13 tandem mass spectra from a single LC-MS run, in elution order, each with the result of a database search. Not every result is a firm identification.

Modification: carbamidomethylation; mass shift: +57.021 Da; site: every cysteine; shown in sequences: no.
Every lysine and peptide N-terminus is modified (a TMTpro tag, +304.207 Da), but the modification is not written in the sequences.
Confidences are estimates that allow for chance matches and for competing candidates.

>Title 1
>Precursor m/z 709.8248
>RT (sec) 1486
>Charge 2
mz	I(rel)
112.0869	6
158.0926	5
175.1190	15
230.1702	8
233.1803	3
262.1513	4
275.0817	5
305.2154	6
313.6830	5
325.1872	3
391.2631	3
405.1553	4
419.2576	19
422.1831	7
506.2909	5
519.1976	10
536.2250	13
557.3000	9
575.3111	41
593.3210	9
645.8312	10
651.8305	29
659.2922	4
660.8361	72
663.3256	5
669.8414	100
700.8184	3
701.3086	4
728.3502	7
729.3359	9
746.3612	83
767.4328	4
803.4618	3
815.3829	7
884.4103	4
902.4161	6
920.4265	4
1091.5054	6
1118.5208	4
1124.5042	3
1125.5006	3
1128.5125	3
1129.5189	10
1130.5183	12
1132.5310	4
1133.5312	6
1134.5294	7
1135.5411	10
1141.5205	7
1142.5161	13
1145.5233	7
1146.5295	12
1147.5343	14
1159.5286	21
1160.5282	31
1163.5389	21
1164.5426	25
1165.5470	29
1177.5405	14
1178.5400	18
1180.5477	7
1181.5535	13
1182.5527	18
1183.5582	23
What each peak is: y1 175.1190 | y2 262.1513 | y3 422.1831 | y4 536.2250 | y6 746.3612 | b1 419.2576 | b2 506.2909 | y1-NH3 158.0926 | y3-NH3 405.1553 | y4-NH3 519.1976 | y6-H2O 728.3502 | y6-NH3 729.3359 | y7-H3PO4 815.3829 | y8-H3PO4 902.4161 | b3-H3PO4 575.3111 | a1 391.2631 | precursor-H3PO4++ 660.8361 | precursor-H2O++ 700.8184 | precursor-NH3++ 701.3086 | int(PIN) 325.1872 | imm(R-NH3) 112.0869 | cleaved tag 305.2154
Proposed sequence: NSS(ph)PINCSR
Confidence: 0.99
Measured neutral mass: 1417.635 Da

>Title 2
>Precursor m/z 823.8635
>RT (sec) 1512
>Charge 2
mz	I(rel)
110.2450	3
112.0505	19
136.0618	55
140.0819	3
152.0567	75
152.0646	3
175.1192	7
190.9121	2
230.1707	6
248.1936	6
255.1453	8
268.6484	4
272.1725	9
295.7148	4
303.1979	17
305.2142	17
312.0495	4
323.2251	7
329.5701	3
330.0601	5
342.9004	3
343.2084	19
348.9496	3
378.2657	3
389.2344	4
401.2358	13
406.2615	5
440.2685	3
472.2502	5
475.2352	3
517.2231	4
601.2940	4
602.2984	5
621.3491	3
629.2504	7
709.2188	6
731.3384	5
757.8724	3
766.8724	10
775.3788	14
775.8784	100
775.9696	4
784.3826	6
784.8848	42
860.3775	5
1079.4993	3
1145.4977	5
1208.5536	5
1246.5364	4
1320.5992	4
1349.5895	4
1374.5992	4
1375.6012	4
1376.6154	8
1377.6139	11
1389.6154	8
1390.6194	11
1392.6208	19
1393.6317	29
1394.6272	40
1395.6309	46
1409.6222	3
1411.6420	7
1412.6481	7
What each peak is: y1 175.1192 | y2 272.1725 | y3 343.2084 | y4 472.2502 | y5 601.2940 | b1 406.2615 | b3 621.3491 | y2-NH3 255.1453 | a1 378.2657 | cleaved tag 305.2142
Proposed sequence: TSQS(ph)EEEEAPR
Confidence: 0.85
Measured neutral mass: 1645.712 Da

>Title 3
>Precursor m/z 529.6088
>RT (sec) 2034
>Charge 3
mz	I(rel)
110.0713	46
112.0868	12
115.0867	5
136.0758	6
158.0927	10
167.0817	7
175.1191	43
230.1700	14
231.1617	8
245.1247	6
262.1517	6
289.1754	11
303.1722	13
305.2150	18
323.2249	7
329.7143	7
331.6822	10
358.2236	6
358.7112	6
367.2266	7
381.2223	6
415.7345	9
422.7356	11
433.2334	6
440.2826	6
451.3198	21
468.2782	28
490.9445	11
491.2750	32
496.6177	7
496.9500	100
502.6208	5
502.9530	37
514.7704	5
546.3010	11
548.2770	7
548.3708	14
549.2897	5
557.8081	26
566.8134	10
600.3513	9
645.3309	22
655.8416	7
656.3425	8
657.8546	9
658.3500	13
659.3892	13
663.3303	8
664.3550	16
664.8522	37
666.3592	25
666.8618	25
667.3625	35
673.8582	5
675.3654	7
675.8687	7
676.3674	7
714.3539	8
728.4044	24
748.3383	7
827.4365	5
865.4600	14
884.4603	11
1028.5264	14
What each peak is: y1 175.1191 | y2 262.1517 | y5 546.3010 | y6 659.3892 | b1++ 231.1617 | b3++ 381.2223 | y1-NH3 158.0927 | y2-NH3 245.1247 | y7-H3PO4 728.4044 | y8-H3PO4 865.4600 | y8-H3PO4++ 433.2334 | y9-H3PO4 1028.5264 | y9-H3PO4++ 514.7704 | b4-H3PO4++ 415.7345 | b7-H3PO4++ 557.8081 | precursor-H3PO4+++ 496.9500 | imm(H) 110.0713 | imm(R-NH3) 112.0868 | imm(Y) 136.0758 | cleaved tag 305.2150
Proposed sequence: RYHS(ph)LGNISR
Confidence: 0.99
Measured neutral mass: 1585.805 Da

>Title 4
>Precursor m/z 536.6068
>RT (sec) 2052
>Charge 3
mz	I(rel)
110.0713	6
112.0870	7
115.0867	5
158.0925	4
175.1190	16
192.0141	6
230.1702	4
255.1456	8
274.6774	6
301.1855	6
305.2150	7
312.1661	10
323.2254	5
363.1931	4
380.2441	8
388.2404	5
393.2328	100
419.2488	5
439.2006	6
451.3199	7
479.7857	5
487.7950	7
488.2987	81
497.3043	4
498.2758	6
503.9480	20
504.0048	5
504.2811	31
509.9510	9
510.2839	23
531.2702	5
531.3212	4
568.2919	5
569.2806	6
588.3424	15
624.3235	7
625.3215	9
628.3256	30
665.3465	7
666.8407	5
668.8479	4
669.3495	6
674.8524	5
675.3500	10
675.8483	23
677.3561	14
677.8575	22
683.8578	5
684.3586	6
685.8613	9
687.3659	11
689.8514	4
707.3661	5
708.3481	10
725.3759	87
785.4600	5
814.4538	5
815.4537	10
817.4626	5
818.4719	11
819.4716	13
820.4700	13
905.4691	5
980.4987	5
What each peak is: y1 175.1190 | y5 531.2702 | y6 628.3256 | y7 725.3759 | y7++ 363.1931 | b2++ 274.6774 | y1-NH3 158.0925 | y2-NH3 255.1456 | y3-NH3 312.1661 | y7-NH3 708.3481 | y9-H3PO4 905.4691 | b2-NH3 531.3212 | b3-NH3 588.3424 | b5-H3PO4 785.4600 | b5-H3PO4++ 393.2328 | precursor-H3PO4+++ 503.9480 | imm(R-NH3) 112.0870 | cleaved tag 305.2150 | precursor-H3PO4+++ isotope 504.2811
Proposed sequence: SRGPT(ph)PPAMGPR
Confidence: 0.99
Measured neutral mass: 1606.799 Da

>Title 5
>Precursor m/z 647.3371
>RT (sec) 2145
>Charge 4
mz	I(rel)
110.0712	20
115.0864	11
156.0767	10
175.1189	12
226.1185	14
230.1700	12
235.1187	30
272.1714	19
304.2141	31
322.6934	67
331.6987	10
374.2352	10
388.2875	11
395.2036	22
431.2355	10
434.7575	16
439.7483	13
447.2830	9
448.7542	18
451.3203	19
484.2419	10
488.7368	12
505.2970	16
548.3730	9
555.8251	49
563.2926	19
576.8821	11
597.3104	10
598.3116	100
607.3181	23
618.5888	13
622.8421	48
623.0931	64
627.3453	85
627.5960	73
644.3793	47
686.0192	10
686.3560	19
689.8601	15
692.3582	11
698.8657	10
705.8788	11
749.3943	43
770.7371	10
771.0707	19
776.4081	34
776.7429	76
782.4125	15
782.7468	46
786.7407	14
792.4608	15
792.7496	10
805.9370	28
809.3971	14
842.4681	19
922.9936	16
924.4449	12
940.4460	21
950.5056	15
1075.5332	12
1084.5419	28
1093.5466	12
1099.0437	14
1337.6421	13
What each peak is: y1 451.3203 | y2++ 304.2141 | y6++ 505.2970 | y7++ 555.8251 | y11++ 705.8788 | y12++ 749.3943 | y13++ 805.9370 | y15++ 922.9936 | b6++ 488.7368 | y4-NH3 792.4608 | b4-H3PO4 644.3793 | b4-H3PO4++ 322.6934 | b6-H3PO4++ 439.7483 | b12-H3PO4++ 689.8601 | precursor-H3PO4++++ 622.8421 | int(HLSG) 395.2036 | int(PHLSGA) 563.2926 | imm(H) 110.0712 | precursor-H3PO4++++ isotope 623.0931
Proposed sequence: GRGS(ph)PHLSGAGDTSISDRK
Confidence: 0.90
Measured neutral mass: 2585.319 Da

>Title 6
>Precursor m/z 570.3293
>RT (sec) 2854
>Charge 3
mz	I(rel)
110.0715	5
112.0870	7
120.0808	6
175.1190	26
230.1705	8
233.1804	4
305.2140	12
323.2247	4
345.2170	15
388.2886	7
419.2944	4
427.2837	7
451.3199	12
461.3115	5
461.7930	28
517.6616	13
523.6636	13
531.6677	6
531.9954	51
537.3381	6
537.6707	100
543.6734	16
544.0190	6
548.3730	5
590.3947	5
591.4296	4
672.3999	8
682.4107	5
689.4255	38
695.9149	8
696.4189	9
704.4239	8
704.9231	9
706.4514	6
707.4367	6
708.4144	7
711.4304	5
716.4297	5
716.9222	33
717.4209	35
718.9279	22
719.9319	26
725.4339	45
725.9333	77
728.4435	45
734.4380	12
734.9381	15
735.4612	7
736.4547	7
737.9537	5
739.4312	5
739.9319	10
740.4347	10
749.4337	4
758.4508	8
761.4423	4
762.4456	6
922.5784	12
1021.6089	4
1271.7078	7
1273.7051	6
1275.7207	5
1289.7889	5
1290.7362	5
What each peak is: y1 175.1190 | y4++ 427.2837 | b1 461.3115 | b3 689.4255 | b3++ 345.2170 | y2-NH3 590.3947 | y5-H3PO4 922.5784 | y5-H3PO4++ 461.7930 | b3-NH3 672.3999 | b4-H3PO4 758.4508 | precursor-H3PO4+++ 537.6707 | imm(R-NH3) 112.0870 | imm(F) 120.0808 | cleaved tag 305.2140
Proposed sequence: RIDS(ph)FVKR
Confidence: 0.95
Measured neutral mass: 1707.966 Da

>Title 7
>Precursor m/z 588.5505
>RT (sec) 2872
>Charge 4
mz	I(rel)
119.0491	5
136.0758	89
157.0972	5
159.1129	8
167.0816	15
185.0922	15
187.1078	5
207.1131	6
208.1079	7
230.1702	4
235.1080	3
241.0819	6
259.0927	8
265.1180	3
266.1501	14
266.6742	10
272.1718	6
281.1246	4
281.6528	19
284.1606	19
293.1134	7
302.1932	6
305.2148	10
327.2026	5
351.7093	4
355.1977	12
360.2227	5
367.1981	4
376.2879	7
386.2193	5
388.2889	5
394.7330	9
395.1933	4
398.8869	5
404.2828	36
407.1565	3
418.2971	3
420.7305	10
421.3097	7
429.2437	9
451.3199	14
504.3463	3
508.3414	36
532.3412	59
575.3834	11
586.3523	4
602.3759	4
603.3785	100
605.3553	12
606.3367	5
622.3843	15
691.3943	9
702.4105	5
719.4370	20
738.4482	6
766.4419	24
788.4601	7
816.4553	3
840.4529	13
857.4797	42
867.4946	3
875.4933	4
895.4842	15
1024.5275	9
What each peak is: y1 451.3199 | y2 508.3414 | y3 622.3843 | y4 719.4370 | y4++ 360.2227 | b1 404.2828 | b2 532.3412 | b3 603.3785 | b4 766.4419 | b5 895.4842 | b6 1024.5275 | y3-NH3 605.3553 | y4-NH3 702.4105 | y4-NH3++ 351.7093 | y5-H3PO4 788.4601 | y5-H3PO4++ 394.7330 | y6-H3PO4 875.4933 | b3-NH3 586.3523 | a1 376.2879 | a2 504.3463 | a3 575.3834 | a4 738.4482 | a5 867.4946 | int(PS-CO) 157.0972 | int(SV-CO) 159.1129 | int(PS-H2O) 167.0816 | int(PS) 185.0922 | int(SV) 187.1078 | int(AY-CO) 207.1131 | int(AY) 235.1080 | int(EE-H2O) 241.0819 | int(EE) 259.0927 | int(YE-CO) 265.1180 | int(PSV-H2O) 266.1501 | int(PSV) 284.1606 | int(YE) 293.1134 | int(PSVA) 355.1977 | imm(Y) 136.0758 | cleaved tag 305.2148
Proposed sequence: VQAYEEPSVASS(ph)PNGK
Confidence: 0.95
Measured neutral mass: 2350.173 Da

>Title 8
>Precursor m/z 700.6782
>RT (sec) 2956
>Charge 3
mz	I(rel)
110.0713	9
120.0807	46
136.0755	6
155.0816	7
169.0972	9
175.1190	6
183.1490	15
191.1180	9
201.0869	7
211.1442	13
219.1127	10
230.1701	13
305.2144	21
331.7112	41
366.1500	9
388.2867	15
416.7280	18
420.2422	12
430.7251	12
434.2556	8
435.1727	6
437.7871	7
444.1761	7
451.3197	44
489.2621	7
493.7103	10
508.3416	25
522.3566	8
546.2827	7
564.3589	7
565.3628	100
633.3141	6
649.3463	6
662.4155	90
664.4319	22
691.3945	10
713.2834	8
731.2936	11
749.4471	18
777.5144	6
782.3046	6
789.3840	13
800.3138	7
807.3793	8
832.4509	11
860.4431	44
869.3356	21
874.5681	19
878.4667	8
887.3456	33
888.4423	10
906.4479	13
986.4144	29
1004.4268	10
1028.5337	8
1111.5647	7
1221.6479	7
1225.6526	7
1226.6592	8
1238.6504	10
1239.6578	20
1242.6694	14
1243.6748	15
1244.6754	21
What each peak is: y1 451.3197 | y2 508.3416 | y3 565.3628 | y4 662.4155 | y4++ 331.7112 | y5 749.4471 | b1 420.2422 | b4 731.2936 | b7 1004.4268 | b2-H3PO4 489.2621 | b3-H3PO4 546.2827 | b4-H3PO4 633.3141 | b4-H2O 713.2834 | b5-H2O 800.3138 | b6-H3PO4 807.3793 | b6-H2O 887.3456 | b7-H3PO4 906.4479 | b7-H2O 986.4144 | int(PG) 155.0816 | int(FA-CO) 191.1180 | int(AE) 201.0869 | int(FA) 219.1127 | imm(F) 120.0807 | cleaved tag 305.2144
Proposed sequence: DS(ph)GSSSVFAESPGGK
Confidence: 0.98
Measured neutral mass: 2099.013 Da

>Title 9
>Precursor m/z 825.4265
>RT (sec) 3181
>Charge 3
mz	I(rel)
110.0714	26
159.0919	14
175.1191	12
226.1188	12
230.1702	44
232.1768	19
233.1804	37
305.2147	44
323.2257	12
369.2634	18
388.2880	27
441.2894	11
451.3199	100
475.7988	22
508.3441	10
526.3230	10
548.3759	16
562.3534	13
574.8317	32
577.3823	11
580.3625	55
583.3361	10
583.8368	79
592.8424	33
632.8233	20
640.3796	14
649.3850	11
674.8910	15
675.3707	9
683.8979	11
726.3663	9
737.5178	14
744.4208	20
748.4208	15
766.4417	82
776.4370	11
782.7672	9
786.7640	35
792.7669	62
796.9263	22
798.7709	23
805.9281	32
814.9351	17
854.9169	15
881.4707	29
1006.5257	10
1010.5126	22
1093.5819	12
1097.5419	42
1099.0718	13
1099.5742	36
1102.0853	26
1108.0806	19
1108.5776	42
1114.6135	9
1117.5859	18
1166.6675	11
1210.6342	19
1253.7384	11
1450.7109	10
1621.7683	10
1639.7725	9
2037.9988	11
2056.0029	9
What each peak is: y1 451.3199 | y2 580.3625 | y3 766.4417 | y4 881.4707 | y5 1010.5126 | y6 1097.5419 | y7 1210.6342 | b1 737.5178 | b1++ 369.2634 | b3++ 441.2894 | b6++ 632.8233 | b10++ 854.9169 | y2-H2O 562.3534 | y12-H3PO4 1639.7725 | b4-H3PO4++ 475.7988 | b5-H3PO4++ 526.3230 | b6-H3PO4 1166.6675 | b6-H3PO4++ 583.8368 | b7-H3PO4++ 640.3796 | b8-H3PO4++ 683.8979 | b10-H3PO4++ 805.9281 | precursor-H3PO4+++ 792.7669 | imm(W) 159.0919 | cleaved tag 305.2147
Proposed sequence: KGSS(ph)TDISEDWEK
Confidence: 0.95
Measured neutral mass: 2473.258 Da

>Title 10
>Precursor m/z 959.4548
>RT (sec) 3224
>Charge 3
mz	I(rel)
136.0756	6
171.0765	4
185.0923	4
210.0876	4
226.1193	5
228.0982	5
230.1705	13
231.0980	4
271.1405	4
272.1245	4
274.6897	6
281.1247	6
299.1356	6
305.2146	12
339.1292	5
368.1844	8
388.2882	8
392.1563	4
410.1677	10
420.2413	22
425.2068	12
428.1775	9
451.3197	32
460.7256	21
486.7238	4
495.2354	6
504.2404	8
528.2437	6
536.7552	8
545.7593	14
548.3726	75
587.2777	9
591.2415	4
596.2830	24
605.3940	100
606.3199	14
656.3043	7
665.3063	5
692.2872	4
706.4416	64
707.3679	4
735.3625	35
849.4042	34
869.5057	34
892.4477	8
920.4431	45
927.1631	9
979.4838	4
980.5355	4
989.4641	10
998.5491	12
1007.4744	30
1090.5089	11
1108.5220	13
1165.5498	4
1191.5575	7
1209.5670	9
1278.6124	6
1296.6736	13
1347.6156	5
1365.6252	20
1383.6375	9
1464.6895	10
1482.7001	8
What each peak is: y1 451.3197 | y2 548.3726 | y2++ 274.6897 | y3 605.3940 | y4 706.4416 | y5 869.5057 | y6 998.5491 | b1 420.2413 | b2 606.3199 | b3 735.3625 | b4 849.4042 | b5 920.4431 | b6 1007.4744 | b7 1108.5220 | b8 1209.5670 | b10 1383.6375 | b11 1482.7001 | y6-H2O 980.5355 | y10-H3PO4 1296.6736 | b6-H2O 989.4641 | b7-H2O 1090.5089 | b8-H2O 1191.5575 | b10-H2O 1365.6252 | b11-H2O 1464.6895 | a3 707.3679 | a5 892.4477 | a6 979.4838 | int(TE) 231.0980 | imm(Y) 136.0756 | cleaved tag 305.2146
Proposed sequence: DWENASTTSSVAS(ph)GTEYTGPK
Confidence: 0.85
Could also be: DWENASTTSSVASGT(ph)EYTGPK, probability 0.15
These differ only in where the modification sits.
Measured neutral mass: 2875.343 Da

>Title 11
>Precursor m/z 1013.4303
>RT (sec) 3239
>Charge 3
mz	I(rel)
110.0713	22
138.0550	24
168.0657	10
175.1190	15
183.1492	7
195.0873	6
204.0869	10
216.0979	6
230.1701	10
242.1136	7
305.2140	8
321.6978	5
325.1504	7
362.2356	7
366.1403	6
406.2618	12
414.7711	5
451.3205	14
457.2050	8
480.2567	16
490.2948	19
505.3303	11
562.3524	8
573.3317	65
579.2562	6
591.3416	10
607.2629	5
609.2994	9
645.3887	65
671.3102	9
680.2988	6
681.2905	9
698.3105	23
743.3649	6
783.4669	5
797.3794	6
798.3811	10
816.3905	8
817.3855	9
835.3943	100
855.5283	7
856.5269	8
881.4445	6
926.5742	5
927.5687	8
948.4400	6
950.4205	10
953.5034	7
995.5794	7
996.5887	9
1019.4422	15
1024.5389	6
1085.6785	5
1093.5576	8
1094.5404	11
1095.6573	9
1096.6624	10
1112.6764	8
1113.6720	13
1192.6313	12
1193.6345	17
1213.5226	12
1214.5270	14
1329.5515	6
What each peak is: y1 175.1190 | y4 480.2567 | y5 609.2994 | y7 835.3943 | y8 950.4205 | b1 362.2356 | b2 490.2948 | b3 671.3102 | b5 881.4445 | y7-H2O 817.3855 | y9-H3PO4 1019.4422 | y11-H3PO4 1213.5226 | y11-H3PO4++ 607.2629 | b3-H3PO4 573.3317 | b5-H3PO4 783.4669 | imm(H) 110.0713 | cleaved tag 305.2140 | y11-H3PO4 isotope 1214.5270
Proposed sequence: GQT(ph)PLTEGSEDLDGHS(ph)DPEESFAR
Confidence: 0.90
Measured neutral mass: 3037.269 Da

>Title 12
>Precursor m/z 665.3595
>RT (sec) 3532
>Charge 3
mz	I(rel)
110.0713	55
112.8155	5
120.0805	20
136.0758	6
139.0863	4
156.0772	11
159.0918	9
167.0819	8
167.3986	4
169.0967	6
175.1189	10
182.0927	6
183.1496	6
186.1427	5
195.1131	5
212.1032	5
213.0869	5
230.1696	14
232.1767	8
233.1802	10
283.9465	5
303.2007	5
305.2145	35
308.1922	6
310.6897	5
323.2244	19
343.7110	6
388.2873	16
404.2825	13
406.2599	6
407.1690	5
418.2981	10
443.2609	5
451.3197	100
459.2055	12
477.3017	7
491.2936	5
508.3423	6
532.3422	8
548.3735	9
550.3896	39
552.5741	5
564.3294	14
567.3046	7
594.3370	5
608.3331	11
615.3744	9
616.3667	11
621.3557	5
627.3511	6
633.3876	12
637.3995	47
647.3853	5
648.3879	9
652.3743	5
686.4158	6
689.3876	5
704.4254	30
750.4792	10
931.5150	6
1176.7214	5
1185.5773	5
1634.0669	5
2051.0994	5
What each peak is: y1 451.3197 | y2 637.3995 | y3 750.4792 | b1 404.2825 | b2 532.3422 | b3 633.3876 | b4 704.4254 | y2-NH3++ 310.6897 | b3-H2O 615.3744 | b3-NH3 616.3667 | b4-H2O 686.4158 | b7-H3PO4 931.5150 | imm(W) 159.0918 | cleaved tag 305.2145
Proposed sequence: VQTASS(ph)ANTLWK
Confidence: 0.50
Could also be: VQTAS(ph)SANTLWK, probability 0.40; VQTASSANT(ph)LWK, probability 0.05
These differ only in where the modification sits.
Measured neutral mass: 1993.057 Da

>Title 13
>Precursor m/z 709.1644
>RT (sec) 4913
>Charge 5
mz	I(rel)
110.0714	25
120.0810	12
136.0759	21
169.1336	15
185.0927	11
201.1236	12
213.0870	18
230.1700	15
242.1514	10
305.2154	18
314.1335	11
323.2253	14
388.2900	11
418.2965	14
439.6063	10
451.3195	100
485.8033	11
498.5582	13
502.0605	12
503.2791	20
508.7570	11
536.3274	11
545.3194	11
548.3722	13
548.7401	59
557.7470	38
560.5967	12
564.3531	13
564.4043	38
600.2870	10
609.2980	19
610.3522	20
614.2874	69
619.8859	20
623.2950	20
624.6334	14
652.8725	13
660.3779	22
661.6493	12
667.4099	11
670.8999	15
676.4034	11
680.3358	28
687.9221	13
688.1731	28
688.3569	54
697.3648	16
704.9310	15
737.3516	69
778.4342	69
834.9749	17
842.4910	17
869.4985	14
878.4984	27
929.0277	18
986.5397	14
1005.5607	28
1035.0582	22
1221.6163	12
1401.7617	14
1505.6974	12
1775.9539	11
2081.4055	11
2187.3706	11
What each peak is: y1 451.3195 | y2 564.4043 | y4 842.4910 | y10++ 778.4342 | y11++ 834.9749 | y12++ 878.4984 | y13++ 929.0277 | y14++ 986.5397 | y15++ 1035.0582 | b9++ 623.2950 | b11++ 737.3516 | y12-H2O++ 869.4985 | b8-H2O++ 557.7470 | b9-H2O++ 614.2874 | b11-H3PO4++ 688.3569 | int(DP-CO) 185.0927 | int(SL) 201.1236 | int(DP) 213.0870 | int(PDT) 314.1335 | imm(Y) 136.0759 | cleaved tag 305.2154
Proposed sequence: RGSGDTS(ph)SLIDPDTSLSELRDIYDLK
Confidence: 0.30
Could also be: RGS(ph)GDTSSLIDPDTSLSELRDIYDLK, probability 0.25; RGSGDT(ph)SSLIDPDTSLSELRDIYDLK, probability 0.20; RGSGDTSS(ph)LIDPDTSLSELRDIYDLK, probability 0.15
These differ only in where the modification sits.
Measured neutral mass: 3540.786 Da

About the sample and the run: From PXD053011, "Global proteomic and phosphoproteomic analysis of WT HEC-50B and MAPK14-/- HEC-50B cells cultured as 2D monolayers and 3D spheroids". Organism of origin: Homo sapiens. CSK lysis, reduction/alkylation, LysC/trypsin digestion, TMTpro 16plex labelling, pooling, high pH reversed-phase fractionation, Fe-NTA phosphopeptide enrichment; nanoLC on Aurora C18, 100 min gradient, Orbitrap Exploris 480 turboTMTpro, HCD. Sample conditions: strain: HEC-50B; material: cells; time: 12 days culture; extract: phosphopeptides (Fe-NTA enrichment); mixed conditions: wild type and MAPK14 knockout, 2D monolayer and 3D spheroid; fraction: 1. Protease for the digest: trypsin. Instrument: Orbitrap Exploris 480 (fragmentation by HCD).